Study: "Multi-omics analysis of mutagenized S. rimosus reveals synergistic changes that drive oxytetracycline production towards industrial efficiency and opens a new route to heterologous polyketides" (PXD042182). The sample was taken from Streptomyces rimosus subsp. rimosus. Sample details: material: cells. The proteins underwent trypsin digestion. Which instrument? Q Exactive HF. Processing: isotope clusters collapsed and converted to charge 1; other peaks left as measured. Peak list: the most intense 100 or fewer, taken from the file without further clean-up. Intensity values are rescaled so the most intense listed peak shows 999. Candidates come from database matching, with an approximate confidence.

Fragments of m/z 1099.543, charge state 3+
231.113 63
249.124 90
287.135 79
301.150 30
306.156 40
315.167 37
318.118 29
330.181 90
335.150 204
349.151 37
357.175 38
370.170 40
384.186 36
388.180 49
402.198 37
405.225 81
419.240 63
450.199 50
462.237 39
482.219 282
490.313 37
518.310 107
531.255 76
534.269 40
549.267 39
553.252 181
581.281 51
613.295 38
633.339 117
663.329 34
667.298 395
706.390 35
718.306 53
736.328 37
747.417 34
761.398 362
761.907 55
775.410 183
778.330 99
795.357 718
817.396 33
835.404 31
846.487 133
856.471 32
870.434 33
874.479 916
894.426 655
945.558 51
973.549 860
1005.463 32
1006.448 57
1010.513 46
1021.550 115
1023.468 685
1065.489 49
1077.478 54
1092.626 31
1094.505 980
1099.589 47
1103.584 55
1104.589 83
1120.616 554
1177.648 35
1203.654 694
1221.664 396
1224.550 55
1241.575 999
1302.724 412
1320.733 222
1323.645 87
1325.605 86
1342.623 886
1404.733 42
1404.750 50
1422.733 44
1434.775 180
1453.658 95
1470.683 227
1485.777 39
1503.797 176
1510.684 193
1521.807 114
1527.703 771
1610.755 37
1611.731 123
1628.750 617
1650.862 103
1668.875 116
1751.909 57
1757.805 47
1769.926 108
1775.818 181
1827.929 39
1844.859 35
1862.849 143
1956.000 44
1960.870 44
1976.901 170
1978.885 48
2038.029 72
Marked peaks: 231.113 internal-FT-H2O, 249.124 internal-FT, 287.135 internal-TGQ, 301.150 internal-VNS, 306.156 internal-PAH, 315.167 internal-TVN, 335.150 y2, 349.151 internal-NSF, 357.175 internal-IDQ, 388.180 internal-TGQT, 402.198 internal-TVNS, 405.225 b4, 419.240 internal-PAHI, 450.199 internal-NSFT, 462.237 internal-FTVN, 482.219 y3, 490.313 a5, 518.310 b5, 534.269 internal-PAHID, 553.252 y4, 633.339 b6, 667.298 y5, 761.398 b7, 778.330 y6-NH3, 795.357 y6, 846.487 a8, 856.471 b8-H2O, 874.479 b8, 894.426 y7, 945.558 a9, 973.549 b9, 1005.463 y8-H2O, 1006.448 y8-NH3, 1023.468 y8, 1077.478 y9-NH3, 1092.626 a10, 1094.505 y9, 1103.584 b10-NH3, 1120.616 b10, 1203.654 b11-H2O, 1221.664 b11, 1224.550 y10-NH3, 1241.575 y10, 1302.724 b12-H2O, 1320.733 b12, 1323.645 y23-H2O^2+, 1325.605 y11-NH3, 1342.623 y11, 1434.775 b13, 1453.658 y12-NH3, 1470.683 y12, 1503.797 b14-H2O, 1510.684 y13-NH3, 1521.807 b14, 1527.703 y13, 1611.731 y14-NH3, 1628.750 y14, 1650.862 b15-H2O, 1668.875 b15, 1751.909 b16-H2O, 1757.805 y15-H2O, 1769.926 b16, 1775.818 y15, 1862.849 y16, 1976.901 y17, 2038.029 b19-H2O
Peptide: VPAHIDQIVFTVNSFTGQTFAEVQNAFC(cam)R (secure)
Modified residues: carbamidomethylation on C28; Theoretical neutral mass: 3295.6084 Da; Bond coverage: 24 of 28; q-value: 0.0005; Protein: Stress response protein SCP2 (yceC1, A0ABY3YVC0)